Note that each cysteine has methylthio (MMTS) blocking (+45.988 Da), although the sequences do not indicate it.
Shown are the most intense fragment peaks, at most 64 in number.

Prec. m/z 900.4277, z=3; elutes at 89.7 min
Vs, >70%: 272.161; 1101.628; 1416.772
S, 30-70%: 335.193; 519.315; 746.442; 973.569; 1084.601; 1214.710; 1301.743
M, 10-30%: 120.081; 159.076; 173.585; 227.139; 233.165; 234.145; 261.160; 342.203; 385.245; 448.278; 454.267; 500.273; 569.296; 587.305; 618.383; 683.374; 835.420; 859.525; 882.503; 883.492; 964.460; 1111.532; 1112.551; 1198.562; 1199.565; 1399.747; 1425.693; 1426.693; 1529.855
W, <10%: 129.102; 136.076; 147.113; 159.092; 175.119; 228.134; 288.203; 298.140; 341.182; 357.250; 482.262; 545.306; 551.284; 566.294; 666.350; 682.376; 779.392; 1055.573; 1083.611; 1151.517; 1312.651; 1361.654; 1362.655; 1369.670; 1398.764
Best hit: YVWLVYEQEQPLSCDEPILSNK
ID confidence: low
Observed mass: 2698.261 Da
Fragment ions:
| m/z | ion |
|---|---|
| 129.102 | y1-H2O |
| 136.076 | imm. Y |
| 147.113 | y1 |
| 159.092 | imm. W |
| 261.160 | y2 |
| 1151.517 | y10 |
| 1361.654 | y12 |
| 1362.655 | y12 iso1 |

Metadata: The biological material was derived from Mus musculus. Conditions of this sample: material: lacrimal gland; strain: NOR/LtJ (NOD-derived); health: Sjögren's disease model (dry eye); time: 38 weeks of age; extract: urea lysate, S-Trap tryptic digest. Digestion of the proteins employed trypsin. The mass spectrometer used was Orbitrap Fusion ETD, with HCD as the fragmentation method.